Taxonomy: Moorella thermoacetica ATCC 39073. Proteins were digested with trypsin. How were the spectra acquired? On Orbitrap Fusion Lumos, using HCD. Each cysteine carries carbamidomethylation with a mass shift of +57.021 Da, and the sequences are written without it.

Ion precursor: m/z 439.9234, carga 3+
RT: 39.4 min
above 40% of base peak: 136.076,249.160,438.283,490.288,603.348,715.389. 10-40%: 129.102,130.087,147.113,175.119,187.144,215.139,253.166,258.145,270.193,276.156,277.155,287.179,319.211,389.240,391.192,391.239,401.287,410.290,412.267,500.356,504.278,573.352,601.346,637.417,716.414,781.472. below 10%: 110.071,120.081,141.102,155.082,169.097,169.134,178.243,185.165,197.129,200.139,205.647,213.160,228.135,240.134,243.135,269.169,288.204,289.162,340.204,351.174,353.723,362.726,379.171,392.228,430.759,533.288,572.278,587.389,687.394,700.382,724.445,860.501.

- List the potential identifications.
  LRPAYNITLEK (0.99)

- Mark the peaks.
  147.113 (y1), 276.156 (y2), 389.240 (y3), 490.288 (y4), 270.193 (b2), 438.283 (b4), 601.346 (b5), 715.389 (b6), 129.102 (y1-18), 130.087 (y1-17), 258.145 (y2-18), 700.382 (y6-17), 253.166 (b2-17), 175.119 (b3-18^2), 410.290 (a4), 573.352 (a5), 687.394 (a6), 136.076 (imm(Y))

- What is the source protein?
  Iron-only hydrogenase maturation protein HydG (Moth_1734, Q2RHQ4), residues 273 to 283 (not unique: other genes encoding it, 2).

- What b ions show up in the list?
  b2, b4, b5 and b6.

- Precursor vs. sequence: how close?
  Taking 439.9224 as the calculated m/z, the error equals +2.4 ppm.